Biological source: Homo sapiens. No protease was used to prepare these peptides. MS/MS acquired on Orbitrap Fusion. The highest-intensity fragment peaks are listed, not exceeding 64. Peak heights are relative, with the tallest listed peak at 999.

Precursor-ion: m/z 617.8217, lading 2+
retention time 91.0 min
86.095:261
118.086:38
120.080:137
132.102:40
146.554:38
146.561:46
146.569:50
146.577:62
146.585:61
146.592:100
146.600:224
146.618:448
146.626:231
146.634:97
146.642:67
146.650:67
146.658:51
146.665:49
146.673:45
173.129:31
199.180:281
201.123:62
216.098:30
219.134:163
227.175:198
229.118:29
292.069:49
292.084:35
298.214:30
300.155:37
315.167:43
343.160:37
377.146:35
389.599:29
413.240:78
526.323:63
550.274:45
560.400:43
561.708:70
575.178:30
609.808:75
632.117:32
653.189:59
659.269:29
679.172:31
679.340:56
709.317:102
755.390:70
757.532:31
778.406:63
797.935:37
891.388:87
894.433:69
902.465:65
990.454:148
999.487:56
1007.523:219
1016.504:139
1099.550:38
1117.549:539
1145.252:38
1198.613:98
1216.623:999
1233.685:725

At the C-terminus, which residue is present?
The residue is valine (V).

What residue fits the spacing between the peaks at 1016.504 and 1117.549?
The gap is 101.045, which matches threonine (T), residue mass 101.048.

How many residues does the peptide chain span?
11 amino acid residues.

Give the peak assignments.
m/z 118.086: y1 +V
m/z 219.134: y2 +T
m/z 709.317: y6
m/z 227.175: b2 +LL
m/z 298.214: b3 +A
m/z 413.240: b4 +D
m/z 526.323: b5 +I
m/z 755.390: b7 +ND
m/z 902.465: b8 +F
m/z 1016.504: b9 +N
m/z 1117.549: b10 +T
m/z 201.123: y2-H2O
m/z 315.167: y3-H2O
m/z 990.454: y9-H2O
m/z 999.487: b9-NH3
m/z 1099.550: b10-H2O
m/z 199.180: a2
m/z 300.155: internal LAD
m/z 343.160: internal DIN
m/z 377.146: internal NDF
m/z 86.095: L/I immonium
m/z 120.080: F immonium

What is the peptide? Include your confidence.
#1 LLADINDFNTV - 99%

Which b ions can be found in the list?
b2, b3, b4, b5, b7, b8, b9 and b10.

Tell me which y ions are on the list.
y1, y2 and y6.